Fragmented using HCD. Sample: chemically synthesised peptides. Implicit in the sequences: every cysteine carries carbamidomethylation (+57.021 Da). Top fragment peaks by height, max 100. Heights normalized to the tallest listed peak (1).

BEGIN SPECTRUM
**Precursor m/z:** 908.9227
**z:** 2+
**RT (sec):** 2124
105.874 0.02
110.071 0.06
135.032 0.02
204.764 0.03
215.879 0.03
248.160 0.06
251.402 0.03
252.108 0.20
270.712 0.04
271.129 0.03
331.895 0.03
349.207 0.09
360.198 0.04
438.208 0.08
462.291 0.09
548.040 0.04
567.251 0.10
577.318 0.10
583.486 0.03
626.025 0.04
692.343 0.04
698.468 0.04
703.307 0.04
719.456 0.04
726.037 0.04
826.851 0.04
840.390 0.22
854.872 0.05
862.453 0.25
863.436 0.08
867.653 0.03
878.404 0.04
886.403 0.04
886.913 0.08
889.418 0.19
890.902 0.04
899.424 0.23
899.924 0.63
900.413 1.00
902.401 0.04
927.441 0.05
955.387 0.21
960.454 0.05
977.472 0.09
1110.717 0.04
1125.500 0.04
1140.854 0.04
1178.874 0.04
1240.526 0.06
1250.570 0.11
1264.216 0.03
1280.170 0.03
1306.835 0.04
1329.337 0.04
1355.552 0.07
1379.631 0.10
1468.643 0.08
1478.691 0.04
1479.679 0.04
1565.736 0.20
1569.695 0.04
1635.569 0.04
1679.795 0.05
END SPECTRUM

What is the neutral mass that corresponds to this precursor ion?
The calculation (m/z − 1.00728) × 2 returns 1815.831 Da.

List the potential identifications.
1. HNSVECLDGLDDITTK 99%

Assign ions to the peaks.
m/z 110.07: immonium H
m/z 248.16: y(2)
m/z 252.11: b(2)
m/z 349.21: y(3)
m/z 438.21: b(4)
m/z 462.29: y(4)
m/z 567.25: b(5)
m/z 577.32: y(5)
m/z 692.34: y(6)
m/z 826.85: b(15)-H2O^2
m/z 840.39: y(15)^2
m/z 862.45: y(8)
m/z 899.92: p-H2O^2
m/z 900.41: p-NH3^2
m/z 955.39: b(8)
m/z 960.45: y(9)-NH3
m/z 977.47: y(9)
m/z 1125.50: b(10)
m/z 1240.53: b(11)
m/z 1355.55: b(12)
m/z 1379.63: y(12)
m/z 1468.64: b(13)
m/z 1478.69: y(13)
m/z 1565.74: y(14)
m/z 1569.70: b(14)
m/z 1679.80: y(15)